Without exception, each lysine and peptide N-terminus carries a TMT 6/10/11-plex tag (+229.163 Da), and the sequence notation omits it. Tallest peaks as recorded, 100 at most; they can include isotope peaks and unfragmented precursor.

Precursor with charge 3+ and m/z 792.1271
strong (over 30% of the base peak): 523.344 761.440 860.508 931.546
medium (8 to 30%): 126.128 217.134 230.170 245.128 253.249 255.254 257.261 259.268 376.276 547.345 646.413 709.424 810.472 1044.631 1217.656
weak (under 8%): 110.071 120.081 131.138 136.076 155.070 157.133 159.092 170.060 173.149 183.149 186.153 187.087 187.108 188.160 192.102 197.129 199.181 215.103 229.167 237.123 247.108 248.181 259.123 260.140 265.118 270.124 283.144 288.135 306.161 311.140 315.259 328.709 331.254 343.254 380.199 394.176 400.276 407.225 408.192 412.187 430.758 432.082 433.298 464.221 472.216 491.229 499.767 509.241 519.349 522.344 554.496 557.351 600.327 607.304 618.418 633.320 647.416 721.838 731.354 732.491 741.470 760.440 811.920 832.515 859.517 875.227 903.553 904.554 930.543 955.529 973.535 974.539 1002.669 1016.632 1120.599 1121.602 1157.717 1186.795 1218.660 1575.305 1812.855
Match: LGFVDVALIPFYTWFK - high, 99%
Elemental formula: C115[13C]8H178N20[15N]2O25
Explained intensity: 83%
Bond coverage: 15 of 15
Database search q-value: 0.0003
Interpreted peaks: 120.08 immonium F, 126.13 reporter, 131.14 reporter, 136.08 immonium Y, 159.09 immonium W, 187.11 VD-CO internal, 215.10 VD internal, 217.13 PF-CO internal, 230.17 intact tag, 237.12 YT-CO internal, 245.13 PF internal, 247.11 YT-H2O internal, 260.14 TW-CO internal, 265.12 YT internal, 270.12 TW-H2O internal, 283.14 FY-CO internal, 288.14 TW internal, 311.14 FY internal, 315.26 a1, 343.25 b1, 376.28 y1, 394.18 FYT-H2O internal, 400.28 b2, 408.19 PFY internal, 412.19 FYT internal, 509.24 PFYT internal, 519.35 a3, 523.34 y2, 547.35 b3, 600.33 y7-H2O++, 618.42 a4, 646.41 b4, 647.42 b4 M+1, 709.42 y3, 761.44 b5, 810.47 y4, 832.52 a6, 860.51 b6, 903.55 a7, 904.55 a7 M+1, 931.55 b7, 955.53 y5-H2O, 973.54 y5, 974.54 y5 M+1, 1016.63 a8, 1044.63 b8, 1120.60 y6, 1121.60 y6 M+1, 1157.72 b9, 1217.66 y7, 1218.66 y7 M+1

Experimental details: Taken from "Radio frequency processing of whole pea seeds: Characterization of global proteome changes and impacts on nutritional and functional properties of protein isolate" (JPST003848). The analysed material came from Lathyrus oleraceus subsp. oleraceus. Sample details: material: seed protein isolate. Protease for the digest: trypsin. The measurements were made on Q Exactive.